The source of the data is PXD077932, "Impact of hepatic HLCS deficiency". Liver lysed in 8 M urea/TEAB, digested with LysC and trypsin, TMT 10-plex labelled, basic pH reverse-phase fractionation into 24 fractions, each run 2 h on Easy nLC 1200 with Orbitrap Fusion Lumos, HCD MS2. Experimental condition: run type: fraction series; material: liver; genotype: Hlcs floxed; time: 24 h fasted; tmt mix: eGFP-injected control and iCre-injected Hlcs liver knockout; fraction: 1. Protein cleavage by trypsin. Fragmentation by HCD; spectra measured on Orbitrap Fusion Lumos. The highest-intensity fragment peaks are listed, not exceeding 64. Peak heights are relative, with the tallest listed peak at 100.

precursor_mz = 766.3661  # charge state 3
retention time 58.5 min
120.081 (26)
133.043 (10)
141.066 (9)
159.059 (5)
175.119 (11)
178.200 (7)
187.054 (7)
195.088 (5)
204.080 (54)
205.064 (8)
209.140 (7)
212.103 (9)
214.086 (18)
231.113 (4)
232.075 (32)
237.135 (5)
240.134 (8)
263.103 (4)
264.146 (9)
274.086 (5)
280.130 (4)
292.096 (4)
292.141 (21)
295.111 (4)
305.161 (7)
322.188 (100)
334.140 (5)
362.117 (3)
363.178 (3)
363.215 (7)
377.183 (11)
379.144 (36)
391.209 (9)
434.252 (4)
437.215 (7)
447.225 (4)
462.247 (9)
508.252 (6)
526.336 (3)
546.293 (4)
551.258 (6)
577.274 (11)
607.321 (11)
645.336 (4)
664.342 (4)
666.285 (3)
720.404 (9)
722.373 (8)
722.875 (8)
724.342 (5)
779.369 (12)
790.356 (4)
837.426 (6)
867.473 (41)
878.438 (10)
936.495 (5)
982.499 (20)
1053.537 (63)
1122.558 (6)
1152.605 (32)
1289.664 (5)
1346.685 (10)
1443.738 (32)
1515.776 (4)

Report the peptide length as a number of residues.
The peptide is 21 residues long.

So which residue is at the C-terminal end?
That is arginine (R).

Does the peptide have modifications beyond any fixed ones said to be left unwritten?
Yes, report carbamidomethylation on C1 and oxidation on M4.

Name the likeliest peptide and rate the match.
* C(cam)AFM(ox)GSLAPGHVADFLVADFR (0.99)

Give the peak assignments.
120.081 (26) [imm. F]
133.043 (10) [a1]
141.066 (9) [?]
159.059 (5) [?]
175.119 (11) [y1]
178.200 (7) [?]
187.054 (7) [?]
195.088 (5) [GH internal]
204.080 (54) [a2]
205.064 (8) [M(ox)G internal]
209.140 (7) [HV-CO internal]
212.103 (9) [?]
214.086 (18) [?]
231.113 (4) [?]
232.075 (32) [b2]
237.135 (5) [HV internal]
240.134 (8) [?]
263.103 (4) [DF internal]
264.146 (9) [?]
274.086 (5) [M(ox)GS-H2O internal]
280.130 (4) [?]
292.096 (4) [M(ox)GS internal]
292.141 (21) [PGH internal]
295.111 (4) [FM(ox) internal]
305.161 (7) [y2-NH3]
322.188 (100) [y2]
334.140 (5) [ADF internal]
362.117 (3) [?]
363.178 (3) [APGH internal]
363.215 (7) [?]
377.183 (11) [?]
379.144 (36) [b3]
391.209 (9) [PGHV internal]
434.252 (4) [?]
437.215 (7) [y3]
447.225 (4) [ADFL internal]
462.247 (9) [PGHVA internal]
508.252 (6) [y4]
526.336 (3) [?]
546.293 (4) [?]
551.258 (6) [?]
577.274 (11) [PGHVAD internal]
607.321 (11) [y5]
645.336 (4) [y11^2+]
664.342 (4) [?]
666.285 (3) [?]
720.404 (9) [y6]
722.373 (8) [y13^2+]
722.875 (8) [y13^2+ 13C]
724.342 (5) [?]
779.369 (12) [?]
790.356 (4) [b8-CH4SO]
837.426 (6) [?]
867.473 (41) [y7]
878.438 (10) [?]
936.495 (5) [?]
982.499 (20) [y8]
1053.537 (63) [y9]
1122.558 (6) [?]
1152.605 (32) [y10]
1289.664 (5) [y11]
1346.685 (10) [y12]
1443.738 (32) [y13]
1515.776 (4) [?]

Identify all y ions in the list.
y1, y2, y3, y4, y5, y6, y7, y8, y9, y10, y11, y12 and y13.

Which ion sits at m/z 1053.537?
The identity of the m/z 1053.537 peak is y9: the last 9 residues (ADFLVADFR), charge 1+.

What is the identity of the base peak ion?
m/z 322.188: y2, the last 2 residues (FR), charge 1+.